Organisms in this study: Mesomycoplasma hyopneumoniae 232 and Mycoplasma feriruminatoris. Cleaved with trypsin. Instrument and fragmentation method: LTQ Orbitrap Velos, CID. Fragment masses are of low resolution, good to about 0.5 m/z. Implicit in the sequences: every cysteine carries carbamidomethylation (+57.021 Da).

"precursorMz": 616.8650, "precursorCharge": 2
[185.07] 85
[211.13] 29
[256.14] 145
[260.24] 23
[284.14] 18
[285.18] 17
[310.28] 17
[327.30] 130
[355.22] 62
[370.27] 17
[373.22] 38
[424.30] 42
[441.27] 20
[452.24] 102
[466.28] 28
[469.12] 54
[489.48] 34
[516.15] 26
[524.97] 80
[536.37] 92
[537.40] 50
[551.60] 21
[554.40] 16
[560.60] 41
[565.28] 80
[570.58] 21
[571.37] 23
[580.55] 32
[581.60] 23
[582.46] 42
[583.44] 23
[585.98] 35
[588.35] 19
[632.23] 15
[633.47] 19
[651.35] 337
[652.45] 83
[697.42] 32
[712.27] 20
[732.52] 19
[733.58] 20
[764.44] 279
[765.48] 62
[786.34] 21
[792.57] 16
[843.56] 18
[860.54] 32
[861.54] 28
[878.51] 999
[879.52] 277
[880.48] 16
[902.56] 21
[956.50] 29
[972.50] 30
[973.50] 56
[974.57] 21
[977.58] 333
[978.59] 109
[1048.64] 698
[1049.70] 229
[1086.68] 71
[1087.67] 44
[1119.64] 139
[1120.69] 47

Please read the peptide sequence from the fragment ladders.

With a charge of 2+, the precursor at m/z 616.8650 amounts to 1231.715 Da as a neutral molecule.

y ladder as read from the C-terminus, with water plus a proton (19.018) as the base:
y2 260.24: +241.22 = a gap that may be K/Q + L/I (this step gives no order)
y3 373.22: +112.98 = L/I
y4 536.37: +163.15 = Y
y5 651.35: +114.98 = D
y6 764.44: +113.09 = L/I
y7 878.51: +114.07 = N
y8 977.58: +99.07 = V
y9 1048.64: +71.06 = A
y10 1119.64: +71.00 = A
Last y ion to whole peptide (MH+): 113.08 = L/I

Here is the b series, read from the N-terminus and starting from a proton (1.007):
b2 185.07: +184.06 = a gap that may be A + L/I, or P + S (this step gives no order)
b3 256.14: +71.07 = A
b5 469.12: +212.98 = a gap that may be G + R, or N + V (this step gives no order)
b6 582.46: +113.34 = L/I
b7 697.42: +114.96 = D
b9 973.50: +276.08 = a gap that may be E + F, or E + M(+15.99), or L/I + Y (this step gives no order)
b10 1086.68: +113.18 = L/I
What remains between the final b ion and the whole peptide (MH+, less water)? 128.03 = K/Q

With a calculated mass of 1231.718 Da, IAAVNLDYLIK is the matched peptide. The ladders do not distinguish L from I or K from Q.

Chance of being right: 0.99
Ions assigned:
y2 260.24
y3 373.22
y4 536.37
y5 651.35
y6 764.44
y7 878.51
y8 977.58
y8(2+) 489.48
y9 1048.64
y9(2+) 524.97
y10 1119.64
b2 185.07
b3 256.14
b5 469.12
b6 582.46
b7 697.42
b9 973.50
b10 1086.68
b5-NH3 452.24
b6-NH3 565.28
b9-NH3 956.50
a4 327.30
y5 iso1 652.45
y6 iso1 765.48
y7 iso1 879.52
b9 iso1 974.57
y8 iso1 978.59
y9 iso1 1049.70
b10 iso1 1087.67
y10 iso1 1120.69